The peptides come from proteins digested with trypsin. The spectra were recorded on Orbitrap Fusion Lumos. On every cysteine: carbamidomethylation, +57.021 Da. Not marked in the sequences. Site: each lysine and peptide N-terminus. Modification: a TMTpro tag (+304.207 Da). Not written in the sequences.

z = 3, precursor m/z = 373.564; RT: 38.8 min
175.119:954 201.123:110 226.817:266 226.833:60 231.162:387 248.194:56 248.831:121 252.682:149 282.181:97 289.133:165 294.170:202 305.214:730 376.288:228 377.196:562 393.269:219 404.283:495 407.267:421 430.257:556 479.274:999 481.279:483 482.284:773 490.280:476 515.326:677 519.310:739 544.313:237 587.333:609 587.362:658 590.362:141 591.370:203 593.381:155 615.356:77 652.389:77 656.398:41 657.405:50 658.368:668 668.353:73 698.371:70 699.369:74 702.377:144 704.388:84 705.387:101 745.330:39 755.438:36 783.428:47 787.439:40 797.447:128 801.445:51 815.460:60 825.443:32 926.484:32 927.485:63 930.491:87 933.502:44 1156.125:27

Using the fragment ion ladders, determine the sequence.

The precursor sits at m/z 373.564 with charge 3+, so the neutral mass is 1117.670 Da.

y ladder, read from the C-terminal end, beginning with water plus a proton (19.018):
y1 175.119: +156.101 = R
y3 377.196: +202.077 = possibly A + M, or D + S, or T + T
y4 490.280: +113.084 = L/I
y5 587.333: +97.053 = P
y6 658.368: +71.035 = A
End of the y ladder to MH+: 460.31 = R with the terminal +304.21

Together the steps give RAPL[202.077 Da]R, with each open stretch written as its mass. I and L are not distinguished.

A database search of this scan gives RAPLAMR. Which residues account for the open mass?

202.077: AM, 202.078 by calculation
Whole peptide: calculated 1117.671 Da, measured 1117.670.

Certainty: 0.99
Fragment ions: 175.119 is y1, 305.214 is whole tag, 515.326 is b2-NH3, 658.368 is y6, 587.333 is y5, 377.196 is y3, 490.280 is y4, 407.267 is b5++, 231.162 is b1++, 294.170 is y5++, 289.133 is y2-NH3, 282.181 is int. APL